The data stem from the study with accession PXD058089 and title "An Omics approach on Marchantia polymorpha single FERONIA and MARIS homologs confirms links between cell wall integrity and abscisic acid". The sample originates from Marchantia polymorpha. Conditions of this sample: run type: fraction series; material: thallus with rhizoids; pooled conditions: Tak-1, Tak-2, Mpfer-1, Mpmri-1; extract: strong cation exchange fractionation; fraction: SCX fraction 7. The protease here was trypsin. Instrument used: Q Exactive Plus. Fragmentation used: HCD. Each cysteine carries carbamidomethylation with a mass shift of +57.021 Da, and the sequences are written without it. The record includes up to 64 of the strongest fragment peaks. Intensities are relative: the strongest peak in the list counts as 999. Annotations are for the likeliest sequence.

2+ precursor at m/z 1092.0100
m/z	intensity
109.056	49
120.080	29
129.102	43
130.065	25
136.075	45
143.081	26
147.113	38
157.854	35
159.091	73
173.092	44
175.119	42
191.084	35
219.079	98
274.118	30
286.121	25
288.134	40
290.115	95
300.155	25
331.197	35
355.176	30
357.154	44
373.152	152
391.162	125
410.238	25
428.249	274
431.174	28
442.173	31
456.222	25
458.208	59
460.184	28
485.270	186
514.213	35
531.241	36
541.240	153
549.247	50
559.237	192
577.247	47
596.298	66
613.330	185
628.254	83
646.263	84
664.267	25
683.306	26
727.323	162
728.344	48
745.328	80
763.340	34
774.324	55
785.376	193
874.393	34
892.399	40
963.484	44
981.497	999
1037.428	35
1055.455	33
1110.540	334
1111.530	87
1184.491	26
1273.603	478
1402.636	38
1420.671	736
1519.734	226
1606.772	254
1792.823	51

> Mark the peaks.
- 147.113: y1
- 331.197: y3
- 428.249: y4
- 485.270: y5
- 613.330: y6
- 785.376: y8
- 981.497: y10
- 1110.540: y11
- 1273.603: y12
- 1420.671: y13
- 1519.734: y14
- 1606.772: y15
- 219.079: b2
- 290.115: b3
- 391.162: b4
- 577.247: b5
- 763.340: b7
- 129.102: y1-18
- 410.238: y4-18
- 596.298: y6-17
- 963.484: y10-18
- 373.152: b4-18
- 559.237: b5-18
- 646.263: b6-18
- 745.328: b7-18
- 892.399: b8-18
- 1055.455: b9-18
- 191.084: a2
- 549.247: a5
- 173.092: internal-AT
- 274.118: internal-WS
- 288.134: internal-TW
- 120.080: immonium F
- 136.075: immonium Y
- 159.091: immonium W

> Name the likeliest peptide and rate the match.
SMATWSVFYEPVGDQGPPSK (confidence 99%)